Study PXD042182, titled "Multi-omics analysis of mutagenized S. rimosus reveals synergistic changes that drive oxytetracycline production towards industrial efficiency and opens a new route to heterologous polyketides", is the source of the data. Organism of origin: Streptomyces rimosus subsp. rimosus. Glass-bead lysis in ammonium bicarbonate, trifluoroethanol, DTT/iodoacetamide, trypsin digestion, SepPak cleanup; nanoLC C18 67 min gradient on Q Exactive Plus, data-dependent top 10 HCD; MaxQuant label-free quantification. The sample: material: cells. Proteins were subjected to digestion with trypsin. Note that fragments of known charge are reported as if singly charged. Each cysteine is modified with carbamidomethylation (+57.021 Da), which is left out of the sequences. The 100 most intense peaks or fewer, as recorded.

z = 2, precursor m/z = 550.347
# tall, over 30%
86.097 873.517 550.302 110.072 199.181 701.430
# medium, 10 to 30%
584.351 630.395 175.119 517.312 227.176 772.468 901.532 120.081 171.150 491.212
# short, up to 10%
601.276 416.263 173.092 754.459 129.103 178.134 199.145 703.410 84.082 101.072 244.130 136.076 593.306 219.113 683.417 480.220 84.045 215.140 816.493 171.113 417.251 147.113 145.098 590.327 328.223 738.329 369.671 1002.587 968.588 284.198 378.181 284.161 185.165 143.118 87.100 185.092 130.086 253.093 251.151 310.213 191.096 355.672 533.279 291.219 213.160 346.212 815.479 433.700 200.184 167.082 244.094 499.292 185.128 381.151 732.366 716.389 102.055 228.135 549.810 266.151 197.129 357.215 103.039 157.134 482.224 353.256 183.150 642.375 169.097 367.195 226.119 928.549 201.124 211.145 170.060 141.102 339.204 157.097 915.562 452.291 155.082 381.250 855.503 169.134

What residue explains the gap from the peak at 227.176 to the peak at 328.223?
A residue mass of 101.048, that of threonine (T), matches the observed gap of 101.047.

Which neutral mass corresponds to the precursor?
Neutral mass: 1098.679 Da; formula: (m/z − 1.00728) × 2.

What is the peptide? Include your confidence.
LLTAALTGALR
Estimated confidence: 0.99

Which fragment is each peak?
[(86.10, "immonium L/I"), (87.10, "immonium L/I 13C"), (145.10, "internal TA-CO"), (155.08, "internal TA-H2O"), (157.13, "internal AL-CO"), (173.09, "internal TA"), (175.12, "y1"), (185.13, "internal AL"), (197.13, "internal LT-H2O"), (199.18, "a2"), (200.18, "a2 13C"), (215.14, "internal LT"), (226.12, "internal TAA-H2O"), (227.18, "b2"), (244.13, "internal TAA"), (310.21, "b3-H2O"), (328.22, "b3"), (357.22, "internal LTAA"), (381.25, "b4-H2O"), (416.26, "y4"), (452.29, "b5-H2O"), (517.31, "y5"), (630.40, "y6"), (683.42, "y7-H2O"), (701.43, "y7"), (754.46, "y8-H2O"), (772.47, "y8"), (855.50, "y9-H2O"), (873.52, "y9"), (968.59, "y10-H2O")]

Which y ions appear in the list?
y1, y4, y5, y6, y7, y8 and y9.

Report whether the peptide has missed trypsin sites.
No.

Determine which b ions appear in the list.
b2 and b3.